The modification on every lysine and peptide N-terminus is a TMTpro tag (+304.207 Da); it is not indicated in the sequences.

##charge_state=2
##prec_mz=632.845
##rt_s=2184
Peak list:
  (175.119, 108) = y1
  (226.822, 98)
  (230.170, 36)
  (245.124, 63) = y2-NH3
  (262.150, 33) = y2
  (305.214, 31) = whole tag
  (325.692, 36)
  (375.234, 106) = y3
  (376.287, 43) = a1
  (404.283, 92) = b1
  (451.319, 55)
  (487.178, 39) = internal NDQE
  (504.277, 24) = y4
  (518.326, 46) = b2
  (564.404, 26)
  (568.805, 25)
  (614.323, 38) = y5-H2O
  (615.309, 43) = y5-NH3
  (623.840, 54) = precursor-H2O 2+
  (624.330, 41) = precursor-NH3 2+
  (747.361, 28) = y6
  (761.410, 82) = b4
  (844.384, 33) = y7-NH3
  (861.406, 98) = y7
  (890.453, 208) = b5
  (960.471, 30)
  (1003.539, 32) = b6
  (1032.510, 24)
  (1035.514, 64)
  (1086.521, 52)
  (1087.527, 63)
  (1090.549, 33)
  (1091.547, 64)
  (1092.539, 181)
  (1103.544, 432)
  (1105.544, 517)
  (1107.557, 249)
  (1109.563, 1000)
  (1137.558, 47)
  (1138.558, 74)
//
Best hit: VNDQEISR - high, 99%
Modifications: only the fixed ones | Molecular formula: C46[13C]7H90N14[15N]2O19 | Bonds covered: 6 of 7

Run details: Digested with trypsin. The spectra were recorded on Orbitrap Fusion Lumos.